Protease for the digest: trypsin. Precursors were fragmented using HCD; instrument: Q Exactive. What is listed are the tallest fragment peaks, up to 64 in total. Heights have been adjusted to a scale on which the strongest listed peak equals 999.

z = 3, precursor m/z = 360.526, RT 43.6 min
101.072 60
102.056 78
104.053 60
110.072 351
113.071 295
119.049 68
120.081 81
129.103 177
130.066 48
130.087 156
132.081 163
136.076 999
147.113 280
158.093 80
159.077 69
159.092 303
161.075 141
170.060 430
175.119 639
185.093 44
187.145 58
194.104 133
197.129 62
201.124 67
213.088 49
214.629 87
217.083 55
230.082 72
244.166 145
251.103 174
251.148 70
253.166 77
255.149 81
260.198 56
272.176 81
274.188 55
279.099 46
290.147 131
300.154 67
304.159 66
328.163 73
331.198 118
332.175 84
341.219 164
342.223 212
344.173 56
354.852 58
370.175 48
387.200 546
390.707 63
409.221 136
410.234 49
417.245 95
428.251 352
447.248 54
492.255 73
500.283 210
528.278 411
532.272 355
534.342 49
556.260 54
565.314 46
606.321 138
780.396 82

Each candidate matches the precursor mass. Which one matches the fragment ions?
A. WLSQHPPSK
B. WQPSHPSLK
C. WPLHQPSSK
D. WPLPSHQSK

Answer: A

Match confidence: confident
Ions assigned:
* 147.11 = y1+
* 331.20 = y3+
* 428.25 = y4+
* 214.63 = y4++
* 565.31 = y5+
* 780.40 = y7+
* 390.71 = y7++
* 447.25 = y8++
* 387.20 = b3+
* 129.10 = y1-H2O+
* 130.09 = y1-NH3+
* 410.23 = y4-H2O+
* 272.18 = a2+
* 354.85 = p-NH3+++
* 332.18 = internal HPP
* 101.07 = immonium Q
* 110.07 = immonium H
* 159.09 = immonium W